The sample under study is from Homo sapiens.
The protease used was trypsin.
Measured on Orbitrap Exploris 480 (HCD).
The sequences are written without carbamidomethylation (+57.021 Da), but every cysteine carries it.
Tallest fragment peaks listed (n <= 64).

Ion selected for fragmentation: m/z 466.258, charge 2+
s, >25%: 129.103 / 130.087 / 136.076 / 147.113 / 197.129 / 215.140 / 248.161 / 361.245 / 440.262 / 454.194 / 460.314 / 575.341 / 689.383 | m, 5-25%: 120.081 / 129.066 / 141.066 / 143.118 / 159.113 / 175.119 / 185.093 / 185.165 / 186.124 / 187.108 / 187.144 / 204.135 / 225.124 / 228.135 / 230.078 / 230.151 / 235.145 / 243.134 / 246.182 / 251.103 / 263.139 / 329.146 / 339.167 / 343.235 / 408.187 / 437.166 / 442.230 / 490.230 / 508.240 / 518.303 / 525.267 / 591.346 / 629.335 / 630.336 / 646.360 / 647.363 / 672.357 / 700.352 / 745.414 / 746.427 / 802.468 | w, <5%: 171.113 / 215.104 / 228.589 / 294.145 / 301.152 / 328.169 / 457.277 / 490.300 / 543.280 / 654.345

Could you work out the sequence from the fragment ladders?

The uncharged mass of the precursor at m/z 466.258 (2+) is 930.501 Da.

Start at 19.018 (water plus a proton) and follow the y series from the C-terminus:
y1 147.113: +128.095 = K
y2 248.161: +101.048 = T
y3 361.245: +113.084 = L/I
y4 460.314: +99.069 = V
y5 575.341: +115.027 = D
y6 689.383: +114.042 = N
y7 802.468: +113.085 = L/I
Subtract the last y ion from the whole peptide (MH+): 129.04 = E

The matched sequence, ELNDVLTK, has a theoretical mass of 930.502 Da. Telling L from I takes more than these masses.

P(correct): 0.99
Peak identities:
129.103	y(1)-H2O+
130.087	y(1)-NH3+
147.113	y(1)+
187.108	internal DV-CO
215.104	internal DV
215.140	a(2)+
225.124	b(2)-H2O+
228.135	internal LN
230.078	internal ND
230.151	y(2)-H2O+
243.134	b(2)+
248.161	y(2)+
329.146	internal NDV
339.167	b(3)-H2O+
343.235	y(3)-H2O+
361.245	y(3)+
442.230	internal LNDV
454.194	b(4)-H2O+
460.314	y(4)+
575.341	y(5)+
672.357	y(6)-NH3+
689.383	y(6)+
802.468	y(7)+